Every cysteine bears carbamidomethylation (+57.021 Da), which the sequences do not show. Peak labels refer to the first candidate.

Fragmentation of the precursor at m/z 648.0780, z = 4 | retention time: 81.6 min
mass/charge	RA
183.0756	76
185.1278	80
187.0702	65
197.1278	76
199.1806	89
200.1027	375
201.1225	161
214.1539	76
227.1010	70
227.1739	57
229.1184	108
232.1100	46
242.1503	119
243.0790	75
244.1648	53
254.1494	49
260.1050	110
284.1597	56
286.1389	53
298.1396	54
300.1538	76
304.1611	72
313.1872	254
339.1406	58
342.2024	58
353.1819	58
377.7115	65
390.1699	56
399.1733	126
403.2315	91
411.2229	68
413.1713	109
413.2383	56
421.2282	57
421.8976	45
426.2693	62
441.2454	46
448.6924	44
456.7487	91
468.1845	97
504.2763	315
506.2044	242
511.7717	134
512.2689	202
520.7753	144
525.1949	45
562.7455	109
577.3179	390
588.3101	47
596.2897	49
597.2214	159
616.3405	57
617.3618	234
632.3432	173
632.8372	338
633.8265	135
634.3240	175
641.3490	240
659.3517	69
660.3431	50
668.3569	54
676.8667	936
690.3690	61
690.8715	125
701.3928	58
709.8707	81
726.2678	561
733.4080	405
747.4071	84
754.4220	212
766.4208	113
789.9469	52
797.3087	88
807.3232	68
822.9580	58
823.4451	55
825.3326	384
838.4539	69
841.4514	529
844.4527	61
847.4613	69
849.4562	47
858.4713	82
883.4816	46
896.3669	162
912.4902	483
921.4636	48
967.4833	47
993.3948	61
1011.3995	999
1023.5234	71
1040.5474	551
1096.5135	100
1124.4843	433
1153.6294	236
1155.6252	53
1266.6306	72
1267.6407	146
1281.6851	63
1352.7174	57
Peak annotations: y2 = 304.1611, y3 = 403.2315, y4 = 504.2763, y5 = 617.3618, y6 = 754.4220, y6^2+ = 377.7115, y7 = 841.4514, y7^2+ = 421.2282, y8 = 912.4902, y8^2+ = 456.7487, y9 = 1040.5474, y9^2+ = 520.7753, y10 = 1153.6294, y10^2+ = 577.3179, y11 = 1281.6851, y11^2+ = 641.3490, y12 = 1352.7174, y12^2+ = 676.8667, y13^2+ = 733.4080, y14^2+ = 789.9469, y15^2+ = 847.4613, b3 = 339.1406, b4 = 468.1845, b5 = 597.2214, b6 = 726.2678, b7 = 825.3326, b7^2+ = 413.1713, b8 = 896.3669, b8^2+ = 448.6924, b9 = 1011.3995, b9^2+ = 506.2044, b10 = 1124.4843, b10^2+ = 562.7455, y7-H2O = 823.4451, y9-NH3 = 1023.5234, y9-H2O^2+ = 511.7717, y9-NH3^2+ = 512.2689, y11-H2O^2+ = 632.3432, y11-NH3^2+ = 632.8372, y12-NH3^2+ = 668.3569, y15-H2O^2+ = 838.4539, b7-H2O = 807.3232, b9-H2O = 993.3948, internal-LA = 185.1278, internal-AD = 187.0702, internal-LL-CO = 199.1806, internal-AQ = 200.1027, internal-TV = 201.1225, internal-QI-CO = 214.1539, internal-LL = 227.1739, internal-EV = 229.1184, internal-QI = 242.1503, internal-VAD = 286.1389, internal-EVA = 300.1538, internal-LAQ = 313.1872, internal-DLL = 342.2024, internal-ADLL = 413.2383, internal-LLAQ = 426.2693, internal-AQIQ = 441.2454, internal-HEEE = 525.1949
Match: SNHEEEVADLLAQIQASHITVER
Estimated confidence: almost certain
Modifications: none
Elemental formula: C109H177N33O40
Calculated mass: 2588.2831 Da
Explained intensity: 80%
Bonds covered: 19 of 22
Observed mass: 2588.283 Da
Residues the ladder does not order: S1-H3, E22-R23

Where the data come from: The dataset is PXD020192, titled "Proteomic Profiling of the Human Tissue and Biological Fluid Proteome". Species sampled: Homo sapiens. Protein digestion was performed with trypsin. The mass spectrometer used was Q Exactive HF, with HCD as the fragmentation method.